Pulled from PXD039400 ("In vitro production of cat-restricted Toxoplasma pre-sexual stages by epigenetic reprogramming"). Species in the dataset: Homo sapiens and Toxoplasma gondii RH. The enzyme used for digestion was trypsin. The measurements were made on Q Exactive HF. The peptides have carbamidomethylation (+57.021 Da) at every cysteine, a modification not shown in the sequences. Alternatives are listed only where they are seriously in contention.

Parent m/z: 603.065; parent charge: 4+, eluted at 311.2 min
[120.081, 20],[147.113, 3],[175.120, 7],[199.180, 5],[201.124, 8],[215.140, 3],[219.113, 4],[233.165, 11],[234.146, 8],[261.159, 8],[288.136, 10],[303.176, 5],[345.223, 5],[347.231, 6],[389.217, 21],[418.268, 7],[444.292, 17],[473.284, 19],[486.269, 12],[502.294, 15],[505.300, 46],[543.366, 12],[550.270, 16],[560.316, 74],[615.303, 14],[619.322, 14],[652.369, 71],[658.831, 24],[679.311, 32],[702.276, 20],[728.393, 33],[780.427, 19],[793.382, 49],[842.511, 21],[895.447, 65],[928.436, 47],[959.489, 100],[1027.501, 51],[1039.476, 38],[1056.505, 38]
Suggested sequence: LFQLLDDAREDVVDGAFSALSK
Certainty: confident
Other contenders: -
Elemental formula: C107H169N27O36; Calculated mass: 2408.2224 Da; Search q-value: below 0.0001; Protein match: HEAT repeat-containing protein (BN1205_037700, A0A0F7V611); Organism: Toxoplasma gondii; Neutral mass: 2408.231 Da; Order not fixed by the main ion series: L1-F2, L4-D11, G15-A16
Ions assigned: [(652.37, "y6+"), (895.45, "y9+"), (505.30, "y5+"), (658.83, "b11++"), (389.22, "b3+"), (120.08, "imm. F"), (780.43, "y8+"), (233.17, "a2+"), (234.15, "y2+"), (201.12, "y4-NH3++"), (261.16, "b2+"), (418.27, "y4+"), (347.23, "y3+"), (147.11, "y1+")]